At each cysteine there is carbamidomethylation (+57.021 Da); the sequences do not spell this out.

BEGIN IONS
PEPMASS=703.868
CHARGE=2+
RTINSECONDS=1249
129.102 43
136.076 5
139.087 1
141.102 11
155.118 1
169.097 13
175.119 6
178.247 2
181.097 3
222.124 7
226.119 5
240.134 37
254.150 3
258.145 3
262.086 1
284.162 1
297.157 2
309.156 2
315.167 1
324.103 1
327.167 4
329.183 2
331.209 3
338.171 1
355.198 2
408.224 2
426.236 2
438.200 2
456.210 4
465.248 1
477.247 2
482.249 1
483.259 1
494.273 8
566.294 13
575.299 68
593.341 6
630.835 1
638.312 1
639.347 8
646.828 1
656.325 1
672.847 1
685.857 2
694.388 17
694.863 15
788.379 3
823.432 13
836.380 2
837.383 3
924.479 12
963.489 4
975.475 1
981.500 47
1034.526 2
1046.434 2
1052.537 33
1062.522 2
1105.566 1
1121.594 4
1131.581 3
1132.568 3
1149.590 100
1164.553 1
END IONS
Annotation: 175.119 (y1 +R); 331.209 (y2 +K(+27.99)); 494.273 (y3 +Y); 593.341 (y4 +V); 694.388 (y5 +T); 823.432 (y6 +E); 924.479 (y7 +T); 981.500 (y8 +G); 1052.537 (y9 +A); 1149.590 (y10 +P); 575.299 (y10 2+); 639.347 (y11 2+ +K); 258.145 (b2 +EK); 355.198 (b3 +P); 426.236 (b4 +A); 483.259 (b5 +G); 477.247 (y3-NH3); 963.489 (y8-H2O); 482.249 (y8-H2O 2+); 1034.526 (y9-H2O); 1131.581 (y10-H2O); 1132.568 (y10-NH3); 630.835 (y11-NH3 2+); 240.134 (b2-H2O); 338.171 (b3-NH3); 408.224 (b4-H2O); 465.248 (b5-H2O); 566.294 (b6-H2O); 694.863 (parent-H2O 2+); 141.102 (internal PA-CO); 169.097 (internal PA); 226.119 (internal PAG); 327.167 (internal PAGT); 456.210 (internal PAGTE); 136.076 (Y immonium)
Assignment: EKPAGTETVYK(+27.99)R (0.90)
PTMs: formylation on K11 | Explained intensity: 82% | Cleavages seen: 11 of 11

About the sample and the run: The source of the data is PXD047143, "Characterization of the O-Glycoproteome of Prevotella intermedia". Organism of origin: Prevotella intermedia ATCC 25611 = DSM 20706. Sample details: strain: ATCC 25611. Peptides were generated by digestion with trypsin. Analysis was carried out on Orbitrap Fusion Lumos.